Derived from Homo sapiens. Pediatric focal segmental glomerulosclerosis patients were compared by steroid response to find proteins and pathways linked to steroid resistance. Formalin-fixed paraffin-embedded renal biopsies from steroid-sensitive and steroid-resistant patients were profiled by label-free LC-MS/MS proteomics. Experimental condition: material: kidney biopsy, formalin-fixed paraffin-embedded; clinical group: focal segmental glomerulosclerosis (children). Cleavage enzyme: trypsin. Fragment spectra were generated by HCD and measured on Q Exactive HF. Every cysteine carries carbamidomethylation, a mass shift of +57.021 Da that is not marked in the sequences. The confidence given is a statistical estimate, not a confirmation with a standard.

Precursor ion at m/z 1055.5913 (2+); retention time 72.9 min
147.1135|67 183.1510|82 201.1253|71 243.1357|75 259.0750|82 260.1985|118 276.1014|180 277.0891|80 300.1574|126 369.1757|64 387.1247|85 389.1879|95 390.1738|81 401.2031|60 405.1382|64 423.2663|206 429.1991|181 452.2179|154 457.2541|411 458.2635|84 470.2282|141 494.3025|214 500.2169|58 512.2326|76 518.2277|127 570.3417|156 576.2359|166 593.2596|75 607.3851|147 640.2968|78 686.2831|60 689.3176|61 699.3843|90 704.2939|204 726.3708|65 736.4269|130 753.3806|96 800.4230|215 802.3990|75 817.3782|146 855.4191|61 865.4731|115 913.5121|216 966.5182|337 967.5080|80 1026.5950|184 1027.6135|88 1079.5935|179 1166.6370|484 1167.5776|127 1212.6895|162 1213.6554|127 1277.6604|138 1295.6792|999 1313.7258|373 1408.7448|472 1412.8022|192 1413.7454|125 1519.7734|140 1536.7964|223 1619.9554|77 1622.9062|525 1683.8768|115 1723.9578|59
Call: EVGTTPIVTWLLTEIPAGGR - 99%
Modified residues: none | Calculated monoisotopic mass: 2109.1470 Da | Share of listed intensity explained: 28% | From protein: Xaa-Pro aminopeptidase 2 (XPNPEP2, O43895) | Location: 134-153 | Order not shown by the fragments: E1-T4, P6-I7, P16-R20
Identified fragments:
147.1135|67(?) 183.1510|82(?) 201.1253|71(a2) 243.1357|75(?) 259.0750|82(?) 260.1985|118(?) 276.1014|180(?) 277.0891|80(?) 300.1574|126(?) 369.1757|64(b4-H2O) 387.1247|85(?) 389.1879|95(?) 390.1738|81(?) 401.2031|60(?) 405.1382|64(?) 423.2663|206(?) 429.1991|181(?) 452.2179|154(?) 457.2541|411(y5) 458.2635|84(?) 470.2282|141(b5-H2O) 494.3025|214(?) 500.2169|58(?) 512.2326|76(?) 518.2277|127(?) 570.3417|156(y6) 576.2359|166(?) 593.2596|75(?) 607.3851|147(?) 640.2968|78(?) 686.2831|60(?) 689.3176|61(?) 699.3843|90(y7) 704.2939|204(?) 726.3708|65(?) 736.4269|130(?) 753.3806|96(?) 800.4230|215(y8) 802.3990|75(?) 817.3782|146(?) 855.4191|61(?) 865.4731|115(?) 913.5121|216(y9) 966.5182|337(?) 967.5080|80(?) 1026.5950|184(y10) 1027.6135|88(?) 1079.5935|179(?) 1166.6370|484(?) 1167.5776|127(?) 1212.6895|162(y11) 1213.6554|127(?) 1277.6604|138(?) 1295.6792|999(?) 1313.7258|373(y12) 1408.7448|472(?) 1412.8022|192(y13) 1413.7454|125(?) 1519.7734|140(?) 1536.7964|223(?) 1619.9554|77(?) 1622.9062|525(y15) 1683.8768|115(?) 1723.9578|59(y16)
Looks chimeric with: ADLEM(ox)QIESLTEELAYLK (2+), giving 147.11 = y1, 260.20 = y2, 300.16 = b3, 429.20 = b4, 494.30 = y4, 576.24 = b5, 607.39 = y5, 704.29 = b6, 736.43 = y6, 817.38 = b7, 865.47 = y7, 966.52 = y8, 1166.64 = y10, 1295.68 = y11